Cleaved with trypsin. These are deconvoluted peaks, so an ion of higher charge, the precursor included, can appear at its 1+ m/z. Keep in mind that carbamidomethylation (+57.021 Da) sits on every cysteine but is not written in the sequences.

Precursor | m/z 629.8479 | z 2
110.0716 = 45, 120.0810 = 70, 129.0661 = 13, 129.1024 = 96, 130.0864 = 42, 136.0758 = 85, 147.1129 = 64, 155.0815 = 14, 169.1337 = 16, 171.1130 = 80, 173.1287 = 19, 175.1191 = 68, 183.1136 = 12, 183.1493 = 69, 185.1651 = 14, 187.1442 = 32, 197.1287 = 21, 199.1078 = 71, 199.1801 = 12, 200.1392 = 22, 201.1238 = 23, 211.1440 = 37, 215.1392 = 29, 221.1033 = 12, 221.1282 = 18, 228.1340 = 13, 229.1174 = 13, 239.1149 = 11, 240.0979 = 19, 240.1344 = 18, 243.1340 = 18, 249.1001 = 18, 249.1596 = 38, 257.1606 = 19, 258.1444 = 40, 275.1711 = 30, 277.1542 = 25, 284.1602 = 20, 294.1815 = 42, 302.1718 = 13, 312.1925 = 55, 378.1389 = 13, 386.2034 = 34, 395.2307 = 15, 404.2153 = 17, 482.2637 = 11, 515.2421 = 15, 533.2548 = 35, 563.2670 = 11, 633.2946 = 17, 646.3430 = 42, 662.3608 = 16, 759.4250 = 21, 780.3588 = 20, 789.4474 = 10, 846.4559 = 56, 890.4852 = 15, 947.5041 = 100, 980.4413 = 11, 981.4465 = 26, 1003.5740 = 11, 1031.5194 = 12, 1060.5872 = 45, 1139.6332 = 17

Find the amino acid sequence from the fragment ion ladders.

The neutral mass calculated from the precursor m/z 629.8479 and charge 2+ is 1257.681 Da.

y-ion series, C-terminus onward, starting at 19.018 (water plus a proton):
y1 147.1129: +128.0951 = K
y2 275.1711: +128.0582 = Q
y3 404.2153: +129.0442 = E
y4 533.2548: +129.0395 = E
y5 646.3430: +113.0882 = L/I
y6 759.4250: +113.0820 = L/I
y7 846.4559: +87.0309 = S
y8 947.5041: +101.0482 = T
y9 1060.5872: +113.0831 = L/I
MH+ - last y ion: 198.10 = a gap, perhaps P + T

The b ladder begins at 1.007 (a proton) and is read from the N-terminus:
b2 199.1078: +198.1005 = a gap, perhaps P + T
b3 312.1925: +113.0847 = L/I

These steps get as far as (198.1005 Da)LTSLLEEQK, leaving the gaps open. L = Leu or Ile.

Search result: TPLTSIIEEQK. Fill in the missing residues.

TP accounts for the 198.1005 gap (calc. 198.100).
Peptide mass: 1257.682 Da (calculated).

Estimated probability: 99%
Peak assignments:
y1-H2O+	129.1024
y1-NH3+	130.0864
y1+	147.1129
a2+	171.1130
internal SI-CO	173.1287
internal SI-H2O	183.1136
internal PL-CO	183.1493
internal LT-CO	187.1442
internal LT-H2O	197.1287
b2+	199.1078
internal SI	201.1238
internal PL	211.1440
internal LT	215.1392
internal IE	243.1340
y2-H2O+	257.1606
y2-NH3+	258.1444
y2+	275.1711
internal LTS-H2O	284.1602
b3-H2O+	294.1815
internal LTS	302.1718
b3+	312.1925
y3-H2O+	386.2034
b4-H2O+	395.2307
y3+	404.2153
b5-H2O+	482.2637
y4-H2O+	515.2421
y4+	533.2548
y5+	646.3430
y6+	759.4250
y7+	846.4559
y8+	947.5041
y9+	1060.5872
y10-H2O+	1139.6332